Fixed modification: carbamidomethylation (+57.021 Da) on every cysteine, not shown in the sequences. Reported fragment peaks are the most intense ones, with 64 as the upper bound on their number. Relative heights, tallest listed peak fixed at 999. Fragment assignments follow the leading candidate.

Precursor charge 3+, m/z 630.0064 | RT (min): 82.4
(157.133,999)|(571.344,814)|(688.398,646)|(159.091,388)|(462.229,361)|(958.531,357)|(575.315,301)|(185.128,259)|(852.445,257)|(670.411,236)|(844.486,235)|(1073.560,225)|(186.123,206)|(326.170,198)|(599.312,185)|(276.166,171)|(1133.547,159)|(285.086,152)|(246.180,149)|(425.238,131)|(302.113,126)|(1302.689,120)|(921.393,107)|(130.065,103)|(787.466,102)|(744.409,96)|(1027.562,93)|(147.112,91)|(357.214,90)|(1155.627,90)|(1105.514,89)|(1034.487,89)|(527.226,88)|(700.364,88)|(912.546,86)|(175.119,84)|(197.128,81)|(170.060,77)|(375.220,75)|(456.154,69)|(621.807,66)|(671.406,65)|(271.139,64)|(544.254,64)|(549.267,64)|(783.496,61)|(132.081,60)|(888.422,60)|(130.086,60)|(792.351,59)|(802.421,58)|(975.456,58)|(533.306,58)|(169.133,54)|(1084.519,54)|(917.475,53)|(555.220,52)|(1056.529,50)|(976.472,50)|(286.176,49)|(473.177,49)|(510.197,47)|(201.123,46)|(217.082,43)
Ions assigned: y1 at 147.112; y2 at 246.180; y3 at 375.220; y5 at 571.344; y5++ at 286.176; y6 at 670.411; y7 at 783.496; y8 at 912.546; y9 at 1027.562; y10 at 1155.627; y11 at 1302.689; y13++ at 744.409; y15++ at 852.445; b2 at 185.128; b9 at 976.472; b10 at 1105.514; y1-NH3 at 130.086; y3-H2O at 357.214; b10-H2O++ at 544.254; a2 at 157.133; internal-PVE at 326.170; internal-VPVE at 425.238
Candidates: {"AISEGKFQDEIVPVEVK": "almost certain"}
Error: -0.8 ppm
Explained intensity: 43%
Bond coverage: 12 of 16
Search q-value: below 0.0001
Protein's organism: Bacillus atrophaeus
Order taken from the database: A1-I2, S3-E4, G5-K6, P13-V14
Probable co-eluting peptide: WDNGVLIGETR (2+, m/z 630.32): y1 at 175.119; y2 at 276.166; b2 at 302.113; y4 at 462.229; b4 at 473.177; y5 at 575.315; y6 at 688.398; y7 at 787.466; y8 at 844.486; y9 at 958.531; y10 at 1073.560

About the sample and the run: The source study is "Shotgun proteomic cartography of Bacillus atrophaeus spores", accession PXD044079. This sample is of Bacillus atrophaeus ATCC 9372 origin. The sample: strain: ATCC 9372; material: spores; extract: SDS-PAGE single band, trypsin digest. Cleavage enzyme: trypsin. These spectra were measured on Q Exactive HF.